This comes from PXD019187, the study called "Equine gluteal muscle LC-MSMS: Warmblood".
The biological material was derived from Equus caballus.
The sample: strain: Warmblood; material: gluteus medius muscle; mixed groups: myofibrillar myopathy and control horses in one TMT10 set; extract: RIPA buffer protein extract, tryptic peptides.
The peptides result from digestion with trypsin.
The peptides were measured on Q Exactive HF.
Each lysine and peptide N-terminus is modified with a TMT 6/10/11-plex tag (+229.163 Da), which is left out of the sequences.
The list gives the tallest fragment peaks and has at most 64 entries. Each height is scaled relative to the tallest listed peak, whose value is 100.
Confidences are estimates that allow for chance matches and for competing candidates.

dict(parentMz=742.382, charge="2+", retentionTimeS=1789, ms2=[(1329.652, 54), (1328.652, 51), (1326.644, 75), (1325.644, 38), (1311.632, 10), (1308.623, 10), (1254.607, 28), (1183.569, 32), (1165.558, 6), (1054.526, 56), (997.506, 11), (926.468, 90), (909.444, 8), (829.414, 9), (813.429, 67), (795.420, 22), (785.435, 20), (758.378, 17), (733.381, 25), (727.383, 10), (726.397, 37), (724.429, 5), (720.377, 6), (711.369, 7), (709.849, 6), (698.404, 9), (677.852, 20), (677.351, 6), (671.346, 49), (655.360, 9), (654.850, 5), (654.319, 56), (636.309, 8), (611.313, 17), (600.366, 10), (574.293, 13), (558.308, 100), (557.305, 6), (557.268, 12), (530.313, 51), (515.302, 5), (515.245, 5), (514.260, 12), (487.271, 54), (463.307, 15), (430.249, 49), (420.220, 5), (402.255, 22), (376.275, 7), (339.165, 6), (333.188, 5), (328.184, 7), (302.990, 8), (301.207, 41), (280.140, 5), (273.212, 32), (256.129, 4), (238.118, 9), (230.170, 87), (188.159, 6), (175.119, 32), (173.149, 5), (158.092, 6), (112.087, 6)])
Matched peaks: 175.12 (y1 +R) | 333.19 (y3 +GT) | 420.22 (y4 +S) | 574.29 (y6 +PG) | 671.35 (y7 +P) | 758.38 (y8 +S) | 829.41 (y9 +A) | 926.47 (y10 +P) | 997.51 (y11 +A) | 1054.53 (y12 +G) | 1183.57 (y13 +E) | 301.21 (b1 +A) | 430.25 (b2 +E) | 487.27 (b3 +G) | 558.31 (b4 +A) | 655.36 (b5 +P) | 726.40 (b6 +A) | 813.43 (b7 +S) | 158.09 (y1-NH3) | 557.27 (y6-NH3) | 654.32 (y7-NH3) | 909.44 (y10-NH3) | 1165.56 (y13-H2O) | 795.42 (b7-H2O) | 273.21 (a1) | 402.26 (a2) | 530.31 (a4) | 698.40 (a6) | 785.44 (a7) | 733.38 (prec-H2O^2+) | 238.12 (int(PAS-H2O)) | 256.13 (int(PAS)) | 339.17 (int(SPPG)) | 112.09 (imm R-NH3) | 230.17 (cleaved tag)
Likeliest peptide: AEGAPASPPGSGTR
Confidence in the match: 0.99
Explained intensity: 70%
Bond coverage: 11 of 13
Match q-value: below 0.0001
Protein match: Obscurin (OBSCN, A0A9L0SKN7)
Residues: 230-243
Organism: Equus caballus
Observed mass: 1482.749 Da